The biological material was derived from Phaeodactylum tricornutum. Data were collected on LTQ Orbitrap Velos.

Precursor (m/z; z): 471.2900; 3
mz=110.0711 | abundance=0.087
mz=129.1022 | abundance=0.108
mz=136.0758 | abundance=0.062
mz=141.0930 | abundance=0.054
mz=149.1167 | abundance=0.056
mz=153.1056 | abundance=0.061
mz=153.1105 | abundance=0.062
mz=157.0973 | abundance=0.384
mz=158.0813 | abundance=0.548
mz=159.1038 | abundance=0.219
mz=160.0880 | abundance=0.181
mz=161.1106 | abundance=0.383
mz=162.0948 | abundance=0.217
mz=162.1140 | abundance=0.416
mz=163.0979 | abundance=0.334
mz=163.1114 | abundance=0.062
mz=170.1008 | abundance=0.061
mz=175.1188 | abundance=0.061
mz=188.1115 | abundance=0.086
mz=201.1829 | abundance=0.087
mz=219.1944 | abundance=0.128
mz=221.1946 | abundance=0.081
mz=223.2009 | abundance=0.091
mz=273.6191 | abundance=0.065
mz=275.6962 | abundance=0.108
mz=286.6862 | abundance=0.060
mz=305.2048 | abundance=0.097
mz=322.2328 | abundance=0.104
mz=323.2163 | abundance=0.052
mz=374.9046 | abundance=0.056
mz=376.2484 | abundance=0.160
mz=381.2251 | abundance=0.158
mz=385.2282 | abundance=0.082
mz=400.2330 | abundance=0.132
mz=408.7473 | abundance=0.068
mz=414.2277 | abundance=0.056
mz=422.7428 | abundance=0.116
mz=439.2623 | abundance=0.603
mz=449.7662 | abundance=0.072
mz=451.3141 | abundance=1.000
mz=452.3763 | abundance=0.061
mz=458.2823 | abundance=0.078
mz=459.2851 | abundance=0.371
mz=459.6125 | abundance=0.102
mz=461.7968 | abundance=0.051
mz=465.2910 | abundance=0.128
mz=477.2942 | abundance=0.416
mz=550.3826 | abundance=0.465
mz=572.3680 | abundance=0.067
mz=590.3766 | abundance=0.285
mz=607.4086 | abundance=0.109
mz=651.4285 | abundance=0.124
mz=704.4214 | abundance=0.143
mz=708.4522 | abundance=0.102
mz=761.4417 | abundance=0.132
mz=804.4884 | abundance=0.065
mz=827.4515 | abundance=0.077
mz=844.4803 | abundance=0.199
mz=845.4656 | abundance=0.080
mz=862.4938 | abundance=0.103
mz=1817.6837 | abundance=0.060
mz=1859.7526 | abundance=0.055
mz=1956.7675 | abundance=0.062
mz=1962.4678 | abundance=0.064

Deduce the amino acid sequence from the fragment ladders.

The precursor sits at m/z 471.2900 with charge 3+, so the neutral mass is 1410.848 Da.

y ions in order from the C-terminus, measured from water plus a proton (19.018):
y1 451.3141: +432.2963 = K(+304.21)
y2 550.3826: +99.0685 = V
y3 651.4285: +101.0459 = T
y4 708.4522: +57.0237 = G
What is left from the last y ion to MH+: 703.40 = a gap, not read here

Stepping through the b ions from the N-terminus, beginning from a proton (1.007):
b1 376.2484: +375.2411 = A with the terminal +304.21
b2 477.2942: +101.0458 = T
b3 590.3766: +113.0824 = L/I
b4 704.4214: +114.0448 = N
b5 761.4417: +57.0203 = G
b6 862.4938: +101.0521 = T
Delta mass, final b ion to full peptide (MH+ minus water): 531.35 = maybe K(+304.21) + V; order not shown

The matched sequence, [+304.2054]-ATLNGTVK[+304.2054], has a theoretical mass of 1410.866 Da. The masses do not tell L from I, so that choice is not read from the ladders.

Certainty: 90%
Fragment matches:
y1: 451.3141
y2: 550.3826
y2(2+): 275.6962
y3: 651.4285
y4: 708.4522
b1: 376.2484
b2: 477.2942
b3: 590.3766
b4: 704.4214
b5: 761.4417
b6: 862.4938
y5-18: 804.4884
b2-18: 459.2851
b3-18: 572.3680
b6-18: 844.4803
b6-17: 845.4656
precursor-18(3+): 465.2910